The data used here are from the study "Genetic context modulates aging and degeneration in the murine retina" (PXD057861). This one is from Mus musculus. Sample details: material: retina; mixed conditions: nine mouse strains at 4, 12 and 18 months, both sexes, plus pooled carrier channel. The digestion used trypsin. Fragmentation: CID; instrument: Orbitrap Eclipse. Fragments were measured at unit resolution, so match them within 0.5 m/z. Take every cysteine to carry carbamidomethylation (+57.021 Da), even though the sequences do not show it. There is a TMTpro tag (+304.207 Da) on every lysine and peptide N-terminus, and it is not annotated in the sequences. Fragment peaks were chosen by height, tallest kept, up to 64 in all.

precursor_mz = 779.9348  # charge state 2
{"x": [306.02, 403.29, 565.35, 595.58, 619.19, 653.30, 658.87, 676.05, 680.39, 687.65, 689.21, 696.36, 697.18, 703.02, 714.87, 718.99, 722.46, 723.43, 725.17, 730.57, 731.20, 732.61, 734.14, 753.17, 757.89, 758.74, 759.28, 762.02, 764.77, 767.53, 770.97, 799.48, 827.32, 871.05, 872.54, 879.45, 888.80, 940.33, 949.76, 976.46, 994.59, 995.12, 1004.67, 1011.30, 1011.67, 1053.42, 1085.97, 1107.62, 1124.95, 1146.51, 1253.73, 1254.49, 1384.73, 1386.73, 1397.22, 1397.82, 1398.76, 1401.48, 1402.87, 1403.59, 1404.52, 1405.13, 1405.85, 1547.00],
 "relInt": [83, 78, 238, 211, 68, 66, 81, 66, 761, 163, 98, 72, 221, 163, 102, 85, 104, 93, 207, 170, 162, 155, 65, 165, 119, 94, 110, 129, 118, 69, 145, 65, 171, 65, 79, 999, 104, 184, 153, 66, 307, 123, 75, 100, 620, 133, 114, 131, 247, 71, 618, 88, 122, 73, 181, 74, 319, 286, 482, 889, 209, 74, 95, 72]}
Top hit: FIDFLAIEMR (secure, 99%)
Calculated mass: 1557.8550 Da
Backbone bonds with an ion: 8 of 9
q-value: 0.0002
Organism: Mus musculus
Measured neutral mass: 1557.855 Da
What each peak is: 306.02 = y2 | 565.35 = b2 | 619.19 = y5 | 680.39 = b3 | 732.61 = y6 | 770.97 = precursor-H2O++ | 799.48 = a4 | 827.32 = b4 | 879.45 = y7 | 940.33 = b5 | 976.46 = y8-H2O | 994.59 = y8 | 1011.67 = b6 | 1107.62 = y9 | 1253.73 = b8 | 1384.73 = b9